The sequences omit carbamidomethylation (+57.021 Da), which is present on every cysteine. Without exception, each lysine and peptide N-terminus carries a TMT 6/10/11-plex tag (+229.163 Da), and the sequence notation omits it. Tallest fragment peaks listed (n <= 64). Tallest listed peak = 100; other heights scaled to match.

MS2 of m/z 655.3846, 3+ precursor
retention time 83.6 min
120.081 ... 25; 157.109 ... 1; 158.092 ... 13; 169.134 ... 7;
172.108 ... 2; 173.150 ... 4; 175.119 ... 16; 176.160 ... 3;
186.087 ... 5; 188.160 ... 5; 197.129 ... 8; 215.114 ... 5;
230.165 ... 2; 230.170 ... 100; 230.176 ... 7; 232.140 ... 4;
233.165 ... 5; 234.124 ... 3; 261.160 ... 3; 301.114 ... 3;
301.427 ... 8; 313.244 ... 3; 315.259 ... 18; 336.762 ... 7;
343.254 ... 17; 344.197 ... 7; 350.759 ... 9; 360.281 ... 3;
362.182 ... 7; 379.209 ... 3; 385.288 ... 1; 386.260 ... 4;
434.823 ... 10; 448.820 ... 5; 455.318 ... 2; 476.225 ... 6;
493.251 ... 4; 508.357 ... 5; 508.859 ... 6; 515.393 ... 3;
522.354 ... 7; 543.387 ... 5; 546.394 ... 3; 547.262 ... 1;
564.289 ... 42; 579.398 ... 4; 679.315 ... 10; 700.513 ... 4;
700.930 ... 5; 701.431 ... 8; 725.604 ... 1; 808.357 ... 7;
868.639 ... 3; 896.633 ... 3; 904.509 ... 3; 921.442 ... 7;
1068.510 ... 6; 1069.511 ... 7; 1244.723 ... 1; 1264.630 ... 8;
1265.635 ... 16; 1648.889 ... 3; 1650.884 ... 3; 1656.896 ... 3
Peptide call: IKPVFIEDANFGR
Confidence: almost certain, 99%
Mods: only the fixed ones
Precursor mass error: +1.2 ppm
From protein: Voltage-dependent calcium channel subunit alpha-2/delta-1 (Cacna2d1, O08532)
Organism: Mus musculus
Measured neutral mass: 1963.132 Da
Annotated peaks: 230.17 cleaved tag | 564.29 y5 | 120.08 imm. F | 315.26 a1 | 343.25 b1 | 175.12 y1 | 158.09 y1-NH3 | 679.32 y6 | 350.76 b2^2 | 197.13 internal PV | 1264.63 y11 | 701.43 b8^2 isotope | 344.20 internal PVF | 921.44 y8 | 169.13 internal PV-CO | 1069.51 y9 isotope | 362.18 y3-NH3 | 808.36 y7 | 522.35 b5^2 | 1068.51 y9 | 476.23 y4-NH3 | 233.17 internal FI-CO | 700.93 b8^2 | 215.11 y2-NH3 | 448.82 b4^2 | 186.09 internal AN | 232.14 y2 | 700.51 b2 | 493.25 y4 | 301.11 internal DAN | 261.16 internal FI | 379.21 y3 | 896.63 b4 | 868.64 a4 | 455.32 internal KP | 547.26 y5-NH3 | 157.11 y1-H2O

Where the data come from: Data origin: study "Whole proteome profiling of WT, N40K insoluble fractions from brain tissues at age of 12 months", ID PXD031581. Derived from Mus musculus. The sample: run type: fraction series; material: hippocampus; time: 12 months of age; extract: RIPA-insoluble fraction (8 M urea, 2% SDS); tmt mix: wild type and N40K transgenic; fraction: 30. Digest: trypsin. Mass spectrometer Q Exactive HF, fragmentation HCD.